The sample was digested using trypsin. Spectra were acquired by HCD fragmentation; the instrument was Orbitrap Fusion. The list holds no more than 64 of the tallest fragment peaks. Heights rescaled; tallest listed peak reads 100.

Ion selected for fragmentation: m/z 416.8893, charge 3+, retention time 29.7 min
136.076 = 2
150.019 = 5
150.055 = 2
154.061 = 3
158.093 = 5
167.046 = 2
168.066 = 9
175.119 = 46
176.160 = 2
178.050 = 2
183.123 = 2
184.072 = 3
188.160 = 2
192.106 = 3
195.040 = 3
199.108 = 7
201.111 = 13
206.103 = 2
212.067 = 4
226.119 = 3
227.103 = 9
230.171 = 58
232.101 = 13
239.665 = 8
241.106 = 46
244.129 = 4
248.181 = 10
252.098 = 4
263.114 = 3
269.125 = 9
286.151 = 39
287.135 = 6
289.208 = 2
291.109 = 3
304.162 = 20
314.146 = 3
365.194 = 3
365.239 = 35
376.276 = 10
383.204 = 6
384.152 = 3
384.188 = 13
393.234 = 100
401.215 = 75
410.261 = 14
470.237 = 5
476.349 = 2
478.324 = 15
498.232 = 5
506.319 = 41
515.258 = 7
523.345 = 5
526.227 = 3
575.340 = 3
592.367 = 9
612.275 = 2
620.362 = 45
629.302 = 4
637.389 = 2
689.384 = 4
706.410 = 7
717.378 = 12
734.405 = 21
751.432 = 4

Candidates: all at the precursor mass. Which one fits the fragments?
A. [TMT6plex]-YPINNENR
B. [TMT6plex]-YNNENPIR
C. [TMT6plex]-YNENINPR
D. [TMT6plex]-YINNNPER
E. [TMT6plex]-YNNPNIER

Answer: D ([TMT6plex]-YINNNPER). A count of matched b and y ions gives 2 for A, 2 for B, 2 for C, 10 for D and 3 for E.

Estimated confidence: 99%
Identified fragments: 136.076 -> imm. Y, 158.093 -> y1-NH3, 175.119 -> y1, 192.106 -> y3-H2O²⁺, 199.108 -> int. PE-CO, 201.111 -> y3²⁺, 227.103 -> int. PE, 230.171 -> tag ion, 286.151 -> y2-H2O, 287.135 -> y2-NH3, 304.162 -> y2, 365.239 -> a1, 383.204 -> y3-H2O, 384.188 -> y3-NH3, 393.234 -> b1, 401.215 -> y3, 478.324 -> a2, 498.232 -> y4-NH3, 506.319 -> b2, 515.258 -> y4, 592.367 -> a3, 612.275 -> y5-NH3, 620.362 -> b3, 629.302 -> y5, 706.410 -> a4, 717.378 -> b4-NH3, 734.405 -> b4